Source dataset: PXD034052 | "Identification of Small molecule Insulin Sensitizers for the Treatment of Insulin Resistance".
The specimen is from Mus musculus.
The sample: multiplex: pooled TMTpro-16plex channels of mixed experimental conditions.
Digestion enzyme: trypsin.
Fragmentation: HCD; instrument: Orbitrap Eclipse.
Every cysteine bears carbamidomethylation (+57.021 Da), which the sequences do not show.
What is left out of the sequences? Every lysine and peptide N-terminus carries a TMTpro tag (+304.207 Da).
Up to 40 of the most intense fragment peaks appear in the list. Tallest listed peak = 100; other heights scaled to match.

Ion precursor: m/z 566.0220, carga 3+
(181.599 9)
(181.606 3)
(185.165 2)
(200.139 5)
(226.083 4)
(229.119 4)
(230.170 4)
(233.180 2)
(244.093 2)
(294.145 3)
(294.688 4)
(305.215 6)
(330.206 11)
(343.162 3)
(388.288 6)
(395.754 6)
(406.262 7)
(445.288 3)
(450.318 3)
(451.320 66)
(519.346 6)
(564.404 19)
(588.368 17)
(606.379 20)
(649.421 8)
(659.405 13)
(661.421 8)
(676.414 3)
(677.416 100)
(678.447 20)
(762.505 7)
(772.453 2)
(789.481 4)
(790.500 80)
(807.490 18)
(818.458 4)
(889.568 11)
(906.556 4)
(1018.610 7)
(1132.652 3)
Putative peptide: TLSALVENLK
Confidence in the match: 99%
Calculated mass: 1695.0428 Da | Precursor error: +0.8 ppm | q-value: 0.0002 | From protein: Transferrin receptor protein 1 (Tfrc, Q62351) | Protein's organism: Mus musculus | Precursor neutral mass: 1695.044 Da | Order not fixed by the main ion series: none
Labelled peaks:
y1	451.32
y2	564.40
y3	678.45
y4	807.49
y5	906.56
b1	406.26
b2	519.35
b3	606.38
b4	677.42
b5	790.50
b6	889.57
b7	1018.61
b8	1132.65
y3-NH3	661.42
y4-H2O	789.48
b3-H2O	588.37
b4-H2O	659.41
a4	649.42
a5	762.51
internal-EN-H2O	226.08
internal-VE	229.12
internal-EN	244.09
internal-VEN	343.16
intact tag	305.22